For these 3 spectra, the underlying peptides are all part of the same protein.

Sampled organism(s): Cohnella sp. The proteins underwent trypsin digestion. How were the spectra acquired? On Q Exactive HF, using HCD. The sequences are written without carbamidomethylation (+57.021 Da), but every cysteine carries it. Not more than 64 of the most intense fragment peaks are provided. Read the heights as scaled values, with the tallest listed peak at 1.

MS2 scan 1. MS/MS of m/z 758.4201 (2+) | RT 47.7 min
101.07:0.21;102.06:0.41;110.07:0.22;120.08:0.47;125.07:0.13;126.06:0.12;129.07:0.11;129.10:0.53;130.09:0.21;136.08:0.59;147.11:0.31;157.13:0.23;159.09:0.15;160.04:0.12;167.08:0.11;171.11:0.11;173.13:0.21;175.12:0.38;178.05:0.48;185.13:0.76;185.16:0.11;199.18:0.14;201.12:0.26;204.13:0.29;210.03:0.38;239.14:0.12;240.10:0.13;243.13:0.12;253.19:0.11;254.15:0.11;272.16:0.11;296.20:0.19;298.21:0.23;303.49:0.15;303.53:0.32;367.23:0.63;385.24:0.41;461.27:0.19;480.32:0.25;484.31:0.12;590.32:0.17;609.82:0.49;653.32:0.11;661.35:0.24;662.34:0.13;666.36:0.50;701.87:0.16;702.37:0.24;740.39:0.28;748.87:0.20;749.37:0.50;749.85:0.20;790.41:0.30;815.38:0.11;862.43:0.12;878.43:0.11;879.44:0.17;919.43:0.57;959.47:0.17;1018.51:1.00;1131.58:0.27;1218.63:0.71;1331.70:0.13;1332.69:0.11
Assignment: IAISIVEEAEKEGK
Est. probability: 99%
Peak annotations:
101.07:0.21 ?;102.06:0.41 immonium E;110.07:0.22 ?;120.08:0.47 ?;125.07:0.13 ?;126.06:0.12 ?;129.07:0.11 ?;129.10:0.53 y1-H2O;130.09:0.21 y1-NH3;136.08:0.59 ?;147.11:0.31 y1;157.13:0.23 a2;159.09:0.15 ?;160.04:0.12 ?;167.08:0.11 ?;171.11:0.11 ?;173.13:0.21 internal IS-CO;175.12:0.38 ?;178.05:0.48 ?;185.13:0.76 b2;185.16:0.11 ?;199.18:0.14 ?;201.12:0.26 internal IS;204.13:0.29 y2;210.03:0.38 ?;239.14:0.12 ?;240.10:0.13 ?;243.13:0.12 ?;253.19:0.11 ?;254.15:0.11 internal AIS-H2O;272.16:0.11 internal AIS;296.20:0.19 ?;298.21:0.23 b3;303.49:0.15 ?;303.53:0.32 ?;367.23:0.63 b4-H2O;385.24:0.41 b4;461.27:0.19 y4;480.32:0.25 b5-H2O;484.31:0.12 ?;590.32:0.17 y5;609.82:0.49 y11^2+;653.32:0.11 ?;661.35:0.24 y6;662.34:0.13 ?;666.36:0.50 y12^2+;701.87:0.16 y13^2+;702.37:0.24 y13^2+ M+1;740.39:0.28 ?;748.87:0.20 ?;749.37:0.50 ?;749.85:0.20 ?;790.41:0.30 y7;815.38:0.11 ?;862.43:0.12 ?;878.43:0.11 ?;879.44:0.17 ?;919.43:0.57 y8;959.47:0.17 ?;1018.51:1.00 y9;1131.58:0.27 y10;1218.63:0.71 y11;1331.70:0.13 y12;1332.69:0.11 ?

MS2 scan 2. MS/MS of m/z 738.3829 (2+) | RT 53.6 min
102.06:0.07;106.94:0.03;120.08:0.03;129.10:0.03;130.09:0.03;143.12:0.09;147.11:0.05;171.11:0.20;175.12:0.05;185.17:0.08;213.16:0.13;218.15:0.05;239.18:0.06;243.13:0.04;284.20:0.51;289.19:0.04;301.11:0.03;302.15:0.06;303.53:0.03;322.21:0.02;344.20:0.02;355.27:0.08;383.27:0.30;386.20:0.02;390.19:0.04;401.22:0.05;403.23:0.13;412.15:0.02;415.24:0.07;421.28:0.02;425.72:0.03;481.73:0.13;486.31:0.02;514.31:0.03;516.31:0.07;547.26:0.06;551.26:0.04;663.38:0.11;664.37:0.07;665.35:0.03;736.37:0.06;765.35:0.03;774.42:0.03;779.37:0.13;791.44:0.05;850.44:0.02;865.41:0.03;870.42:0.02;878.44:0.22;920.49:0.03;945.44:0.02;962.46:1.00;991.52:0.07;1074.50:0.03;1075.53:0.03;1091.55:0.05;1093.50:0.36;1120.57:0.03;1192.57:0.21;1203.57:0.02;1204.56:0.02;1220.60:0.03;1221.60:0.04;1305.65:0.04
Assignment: AVIVMPETMSLER
Est. probability: 99%
Peak annotations:
102.06:0.07 immonium E;106.94:0.03 ?;120.08:0.03 ?;129.10:0.03 ?;130.09:0.03 ?;143.12:0.09 a2;147.11:0.05 ?;171.11:0.20 b2;175.12:0.05 y1;185.17:0.08 internal VI-CO;213.16:0.13 internal VI;218.15:0.05 ?;239.18:0.06 ?;243.13:0.04 internal LE;284.20:0.51 b3;289.19:0.04 ?;301.11:0.03 ?;302.15:0.06 ?;303.53:0.03 ?;322.21:0.02 ?;344.20:0.02 internal IVM;355.27:0.08 a4;383.27:0.30 b4;386.20:0.02 ?;390.19:0.04 ?;401.22:0.05 ?;403.23:0.13 ?;412.15:0.02 ?;415.24:0.07 ?;421.28:0.02 ?;425.72:0.03 ?;481.73:0.13 y8^2+;486.31:0.02 a5;514.31:0.03 b5;516.31:0.07 ?;547.26:0.06 y9^2+;551.26:0.04 ?;663.38:0.11 ?;664.37:0.07 ?;665.35:0.03 ?;736.37:0.06 y6;765.35:0.03 ?;774.42:0.03 ?;779.37:0.13 ?;791.44:0.05 ?;850.44:0.02 ?;865.41:0.03 y7;870.42:0.02 ?;878.44:0.22 ?;920.49:0.03 ?;945.44:0.02 y8-NH3;962.46:1.00 y8;991.52:0.07 ?;1074.50:0.03 ?;1075.53:0.03 ?;1091.55:0.05 ?;1093.50:0.36 y9;1120.57:0.03 ?;1192.57:0.21 y10;1203.57:0.02 ?;1204.56:0.02 ?;1220.60:0.03 ?;1221.60:0.04 ?;1305.65:0.04 y11
Further peaks fit a co-eluting peptide: LGEHNIDVLEGNEQFINAAK, charge 3, m/z 737.71; its peaks: y1 = 147.11, y2 = 218.15, y3 = 289.19, y4 = 403.23, y5 = 516.31, b5 = 551.26, y6 = 663.38, b7 = 779.37, y7 = 791.44, b8 = 878.44, y8 = 920.49, b9 = 991.52, y10 = 1091.55, y11 = 1220.60

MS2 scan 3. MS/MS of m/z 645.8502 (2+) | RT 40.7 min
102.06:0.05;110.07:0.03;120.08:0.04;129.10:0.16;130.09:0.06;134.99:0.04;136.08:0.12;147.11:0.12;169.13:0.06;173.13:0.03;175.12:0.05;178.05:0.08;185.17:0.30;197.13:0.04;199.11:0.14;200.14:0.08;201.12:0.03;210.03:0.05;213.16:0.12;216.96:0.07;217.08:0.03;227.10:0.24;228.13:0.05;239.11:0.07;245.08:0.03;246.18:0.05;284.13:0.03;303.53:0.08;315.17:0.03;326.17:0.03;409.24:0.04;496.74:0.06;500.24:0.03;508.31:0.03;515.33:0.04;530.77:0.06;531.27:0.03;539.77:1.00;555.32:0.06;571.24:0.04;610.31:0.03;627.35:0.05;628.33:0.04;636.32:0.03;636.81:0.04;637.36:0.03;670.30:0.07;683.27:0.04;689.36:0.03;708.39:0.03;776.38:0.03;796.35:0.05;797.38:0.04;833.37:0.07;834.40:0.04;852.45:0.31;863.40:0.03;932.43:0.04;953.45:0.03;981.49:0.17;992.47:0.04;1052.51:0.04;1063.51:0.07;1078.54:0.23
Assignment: IVPEGSAEVYVK
Est. probability: 99%
Peak annotations:
102.06:0.05 immonium E;110.07:0.03 ?;120.08:0.04 ?;129.10:0.16 y1-H2O;130.09:0.06 y1-NH3;134.99:0.04 ?;136.08:0.12 immonium Y;147.11:0.12 y1;169.13:0.06 internal VP-CO;173.13:0.03 ?;175.12:0.05 ?;178.05:0.08 ?;185.17:0.30 a2;197.13:0.04 internal VP;199.11:0.14 internal PE-CO;200.14:0.08 ?;201.12:0.03 ?;210.03:0.05 ?;213.16:0.12 b2;216.96:0.07 ?;217.08:0.03 ?;227.10:0.24 internal PE;228.13:0.05 ?;239.11:0.07 ?;245.08:0.03 ?;246.18:0.05 y2;284.13:0.03 internal PEG;303.53:0.08 ?;315.17:0.03 ?;326.17:0.03 internal VPE;409.24:0.04 y3;496.74:0.06 ?;500.24:0.03 ?;508.31:0.03 y4;515.33:0.04 ?;530.77:0.06 y10-H2O^2+;531.27:0.03 y10-NH3^2+;539.77:1.00 y10^2+;555.32:0.06 ?;571.24:0.04 internal PEGSAE;610.31:0.03 ?;627.35:0.05 ?;628.33:0.04 ?;636.32:0.03 ?;636.81:0.04 ?;637.36:0.03 y5;670.30:0.07 ?;683.27:0.04 ?;689.36:0.03 ?;708.39:0.03 y6;776.38:0.03 ?;796.35:0.05 ?;797.38:0.04 ?;833.37:0.07 ?;834.40:0.04 ?;852.45:0.31 y8;863.40:0.03 ?;932.43:0.04 ?;953.45:0.03 ?;981.49:0.17 y9;992.47:0.04 ?;1052.51:0.04 ?;1063.51:0.07 ?;1078.54:0.23 y10

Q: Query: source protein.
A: Cysteine synthase (cysK, A0ABT6TR73, Cohnella hashimotonis).

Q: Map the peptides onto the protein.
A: IVPEGSAEVYVK (23-34), IAISIVEEAEKEGK (48-61), AVIVMPETMSLER (91-103).

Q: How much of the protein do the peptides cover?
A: 12% (39 of 312 residues).